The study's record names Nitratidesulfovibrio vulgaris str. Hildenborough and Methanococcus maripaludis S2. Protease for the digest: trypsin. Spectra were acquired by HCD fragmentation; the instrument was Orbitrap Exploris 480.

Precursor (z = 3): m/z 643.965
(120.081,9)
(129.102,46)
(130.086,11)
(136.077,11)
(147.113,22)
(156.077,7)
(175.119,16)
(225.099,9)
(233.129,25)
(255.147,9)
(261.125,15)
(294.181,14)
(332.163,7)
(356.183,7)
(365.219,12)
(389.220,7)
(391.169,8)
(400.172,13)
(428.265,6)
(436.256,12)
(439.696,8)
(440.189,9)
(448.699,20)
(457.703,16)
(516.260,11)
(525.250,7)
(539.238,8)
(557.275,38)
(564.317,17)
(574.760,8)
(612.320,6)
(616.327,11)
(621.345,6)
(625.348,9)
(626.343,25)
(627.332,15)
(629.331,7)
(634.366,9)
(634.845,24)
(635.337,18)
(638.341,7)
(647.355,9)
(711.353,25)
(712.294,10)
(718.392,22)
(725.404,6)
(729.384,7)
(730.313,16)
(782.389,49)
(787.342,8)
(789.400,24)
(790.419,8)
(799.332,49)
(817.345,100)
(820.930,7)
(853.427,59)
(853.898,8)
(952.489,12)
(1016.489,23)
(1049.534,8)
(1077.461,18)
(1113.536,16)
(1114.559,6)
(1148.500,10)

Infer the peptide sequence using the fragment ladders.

The precursor has m/z 643.965 and charge 3+, which gives a neutral mass of 1928.873 Da.

y series | from C-terminus | start H2O + H+ (19.018):
y1 147.113: +128.095 = K
y2 294.181: +147.068 = F
y3 365.219: +71.038 = A
y4 436.256: +71.037 = A
y5 564.317: +128.061 = Q
y6 711.353: +147.036 = M(+15.99)
y7 782.389: +71.036 = A
y8 853.427: +71.038 = A
y9 1016.489: +163.062 = Y
y10 1113.536: +97.047 = P
The whole peptide (MH+) lies 816.34 above the last y ion, matching a stretch of undetermined residues

b series, read from the N-terminus, beginning at a proton (1.007):
b 730.313: +729.306 = a stretch of undetermined residues
b 817.345: +87.032 = S
b 1077.461: +260.116 = a gap (could be L/I + M(+15.99), or P + Y, in either order)
b 1148.500: +71.039 = A

Putting the steps together: [729.306]SPYAAM[Oxidation]QAAFK. This is not a full sequence.

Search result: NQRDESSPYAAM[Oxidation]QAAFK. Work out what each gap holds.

NQRDES accounts for the 729.306 gap (calc. 729.304).
Total: 1928.869 Da calculated, 1928.873 Da from the precursor.

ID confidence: 99%
Matched peaks: imm F at 120.08; y1-H2O at 129.10; y1-NH3 at 130.09; imm Y at 136.08; y1 at 147.11; b2-H2O at 225.10; internal PY-CO at 233.13; internal PY at 261.13; y2 at 294.18; internal PYA at 332.16; y6^2 at 356.18; y3 at 365.22; b7-H2O^2 at 400.17; y4 at 436.26; b8-H2O^2 at 448.70; b8^2 at 457.70; b9^2 at 539.24; y10^2 at 557.28; y5 at 564.32; y6-CH4SO at 647.36; y6 at 711.35; y7-CH4SO at 718.39; b6 at 730.31; y7 at 782.39; b7-H2O at 799.33; b7 at 817.35; y8 at 853.43; y9-CH4SO at 952.49; y9 at 1016.49; b9 at 1077.46; y10 at 1113.54; b10 at 1148.50